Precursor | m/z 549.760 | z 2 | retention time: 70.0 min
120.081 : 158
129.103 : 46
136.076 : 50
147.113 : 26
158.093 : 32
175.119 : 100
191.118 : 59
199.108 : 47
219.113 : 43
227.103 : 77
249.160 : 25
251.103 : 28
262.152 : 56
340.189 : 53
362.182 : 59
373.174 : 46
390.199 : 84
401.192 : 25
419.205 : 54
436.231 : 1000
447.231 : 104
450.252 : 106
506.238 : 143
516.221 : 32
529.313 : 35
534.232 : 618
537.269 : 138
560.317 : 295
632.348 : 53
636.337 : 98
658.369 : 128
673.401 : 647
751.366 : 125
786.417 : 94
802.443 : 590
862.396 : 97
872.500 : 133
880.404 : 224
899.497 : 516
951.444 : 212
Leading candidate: FAEDVFNEK
Posterior probability: 99%
Theoretical neutral mass: 1097.5029 Da; Share of listed intensity explained: 21%; Protein: Rab18/RabC-family small GTPase (BN1205_097220, B6K906); Protein's organism: Toxoplasma gondii; Neutral mass: 1097.505 Da
Peak labels: 147.113 -> y1, 390.199 -> y3, 537.269 -> y4, 636.337 -> y5, 751.366 -> y6, 880.404 -> y7, 951.444 -> y8, 219.113 -> b2, 129.103 -> y1-H2O, 373.174 -> y3-NH3, 862.396 -> y7-H2O, 191.118 -> a2, 120.081 -> immonium F

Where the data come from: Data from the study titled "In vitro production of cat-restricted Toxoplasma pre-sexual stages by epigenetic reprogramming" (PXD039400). The study covers Homo sapiens and Toxoplasma gondii RH. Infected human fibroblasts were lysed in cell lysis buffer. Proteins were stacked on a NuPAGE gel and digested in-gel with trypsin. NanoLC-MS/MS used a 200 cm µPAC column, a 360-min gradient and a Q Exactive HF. Experimental condition: strain: RH AP2XII-1 mAID / AP2XI-2 mAID; material: infected human foreskin fibroblast cells; genotype: AP2XII-1 and AP2XI-2 conditional double knockdown (auxin-inducible degron); treatment: indole-3-acetic acid (AP2 depletion); time: 48 h; medium: DMEM with 10% fetal bovine serum. Peptides were produced with trypsin as the protease. These spectra were measured on Q Exactive HF.